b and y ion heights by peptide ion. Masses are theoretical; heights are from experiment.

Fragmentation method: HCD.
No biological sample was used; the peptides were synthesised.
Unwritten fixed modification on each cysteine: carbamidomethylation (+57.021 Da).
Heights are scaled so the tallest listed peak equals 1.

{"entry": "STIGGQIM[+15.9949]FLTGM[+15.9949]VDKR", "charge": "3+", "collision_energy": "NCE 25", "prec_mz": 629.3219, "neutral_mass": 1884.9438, "peakList": [[849.44,0.430,"y15++"],[822.41,0.030,"y7"],[792.90,1.000,"y14++"],[764.39,0.200,"y13++"],[735.88,0.030,"y12++"],[721.37,0.020,"y6"],[671.85,0.060,"y11++"],[615.30,0.040,"y10++"],[359.19,0.020,"b4"],[303.21,0.060,"y2"],[302.17,0.010,"b3"],[189.09,0.160,"b2"],[175.12,0.010,"y1"]]}

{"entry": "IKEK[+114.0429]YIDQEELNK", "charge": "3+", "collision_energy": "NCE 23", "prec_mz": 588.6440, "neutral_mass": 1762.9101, "peakList": [[1004.54,0.090,"b7"],[988.49,0.080,"y8"],[889.51,0.220,"b6"],[875.41,1.000,"y7"],[825.92,0.340,"y12++"],[776.43,0.380,"b5"],[761.87,0.210,"y11++"],[760.38,0.320,"y6"],[752.39,0.130,"b11++"],[697.35,0.090,"y10++"],[695.85,0.110,"b10++"],[632.33,0.370,"y5"],[631.32,0.140,"b9++"],[566.80,0.160,"b8++"],[503.28,0.360,"y4"],[502.77,0.430,"b7++"],[494.75,0.130,"y8++"],[445.26,0.430,"b6++"],[438.21,0.090,"y7++"],[388.72,0.130,"b5++"],[380.70,0.140,"y6++"],[374.24,0.080,"y3"],[261.16,0.090,"y2"],[242.19,0.120,"b2"],[147.11,0.080,"y1"]]}

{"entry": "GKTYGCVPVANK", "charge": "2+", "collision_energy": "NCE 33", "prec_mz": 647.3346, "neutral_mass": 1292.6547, "peakList": [[1108.55,0.170,"y10"],[1033.51,0.040,"b10"],[1007.50,0.180,"y9"],[962.48,0.050,"b9"],[863.41,0.020,"b8"],[844.43,0.310,"y8"],[787.41,0.070,"y7"],[766.36,0.160,"b7"],[667.29,0.040,"b6"],[627.38,0.100,"y6"],[618.82,0.030,"y11++"],[528.31,1.000,"y5"],[507.26,0.020,"b5"],[450.23,0.060,"b4"],[432.21,0.040,"b8++"],[431.26,0.040,"y4"],[332.19,0.320,"y3"],[287.17,0.170,"b3"],[261.16,0.260,"y2"],[186.12,0.560,"b2"],[147.11,0.130,"y1"]]}

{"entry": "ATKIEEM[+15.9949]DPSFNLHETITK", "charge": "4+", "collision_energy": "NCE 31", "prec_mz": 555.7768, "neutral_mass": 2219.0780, "peakList": [[1286.67,0.040,"y11"],[1189.62,0.060,"y10"],[1102.59,0.080,"y9"],[955.52,0.140,"y8"],[934.42,0.100,"b8"],[841.48,0.090,"y7"],[728.39,0.230,"y6"],[701.35,0.170,"y12++"],[683.34,0.130,"y17+++"],[672.36,0.190,"b6"],[643.84,1.000,"y11++"],[595.31,0.350,"y10++"],[591.33,0.150,"y5"],[551.80,0.180,"y9++"],[543.31,0.120,"b5"],[478.26,0.080,"y8++"],[462.29,0.100,"y4"],[429.56,0.330,"y11+++"],[414.27,0.090,"b4"],[364.70,0.100,"y6++"],[361.24,0.030,"y3"],[301.19,0.030,"b3"],[248.16,0.240,"y2"],[173.09,0.180,"b2"],[147.11,0.180,"y1"]]}

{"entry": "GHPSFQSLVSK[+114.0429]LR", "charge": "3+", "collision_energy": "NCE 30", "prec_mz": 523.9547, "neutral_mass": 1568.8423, "peakList": [[1278.72,0.020,"y10"],[1044.62,0.030,"y8"],[953.48,0.020,"b9"],[916.56,0.140,"y7"],[854.42,0.180,"b8"],[829.53,0.100,"y6"],[741.33,0.290,"b7"],[716.44,0.740,"y5"],[688.39,0.130,"y11++"],[654.30,0.100,"b6"],[617.37,1.000,"y4"],[530.34,0.130,"y3"],[526.24,0.060,"b5"],[477.25,0.020,"b9++"],[427.71,0.020,"b8++"],[379.17,0.020,"b4"],[371.17,0.100,"b7++"],[358.72,0.070,"y5++"],[327.65,0.050,"b6++"],[309.19,0.040,"y4++"],[288.20,0.080,"y2"],[195.09,0.260,"b2"],[175.12,0.080,"y1"]]}

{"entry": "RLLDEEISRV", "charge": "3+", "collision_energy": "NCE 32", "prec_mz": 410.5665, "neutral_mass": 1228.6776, "peakList": [[756.39,0.270,"b6"],[627.35,0.560,"b5"],[603.35,0.230,"y5"],[498.30,1.000,"b4"],[474.30,0.760,"y4"],[383.28,0.250,"b3"],[361.22,0.910,"y3"],[274.19,0.090,"y2"],[270.19,0.290,"b2"],[118.09,0.110,"y1"]]}

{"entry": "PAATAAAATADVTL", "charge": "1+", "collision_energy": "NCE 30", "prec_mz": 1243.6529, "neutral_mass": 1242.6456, "peakList": [[1011.51,0.220,"b12"],[912.44,0.800,"b11"],[797.42,0.170,"b10"],[761.40,0.090,"y8"],[726.38,0.370,"b9"],[690.37,0.090,"y7"],[625.33,0.780,"b8"],[619.33,0.040,"y6"],[554.29,1.000,"b7"],[483.26,0.960,"b6"],[412.22,0.640,"b5"],[341.18,0.600,"b4"],[240.13,0.490,"b3"],[233.15,0.040,"y2"],[169.10,0.150,"b2"]]}

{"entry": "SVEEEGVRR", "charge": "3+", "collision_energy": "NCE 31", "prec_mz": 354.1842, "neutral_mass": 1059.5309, "peakList": [[616.35,0.020,"y5"],[487.26,0.090,"y8++"],[437.72,1.000,"y7++"],[373.20,0.200,"y6++"],[331.22,0.020,"y2"],[308.68,0.140,"y5++"],[244.16,0.130,"y4++"],[187.11,0.070,"b2"],[175.12,0.130,"y1"]]}

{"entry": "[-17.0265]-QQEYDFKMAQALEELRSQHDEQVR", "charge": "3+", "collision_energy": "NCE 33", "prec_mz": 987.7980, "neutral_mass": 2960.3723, "peakList": [[1638.82,0.020,"y13"],[1361.65,0.030,"y22++"],[1297.13,0.070,"y21++"],[1267.65,0.020,"y10"],[1215.60,0.250,"y20++"],[1158.08,0.250,"y19++"],[1124.47,0.030,"b9"],[1084.55,0.390,"y18++"],[1053.43,0.080,"b8"],[1020.50,1.000,"y17++"],[998.47,0.090,"y8"],[982.46,0.150,"b16++"],[954.98,0.780,"y16++"],[919.46,0.300,"y15++"],[911.43,0.130,"y7"],[855.43,0.250,"y14++"],[819.91,0.150,"y13++"],[794.30,0.020,"b6"],[783.37,0.060,"y6"],[763.37,0.130,"y12++"],[698.85,0.130,"y11++"],[647.23,0.210,"b5"],[646.32,0.060,"y5"],[634.33,0.250,"y10++"],[577.79,0.040,"y9++"],[532.20,0.130,"b4"],[531.29,0.530,"y4"],[402.25,0.120,"y3"],[392.19,0.010,"y6++"],[369.14,0.700,"b3"],[274.19,0.030,"y2"],[240.10,0.630,"b2"],[175.12,0.230,"y1"]]}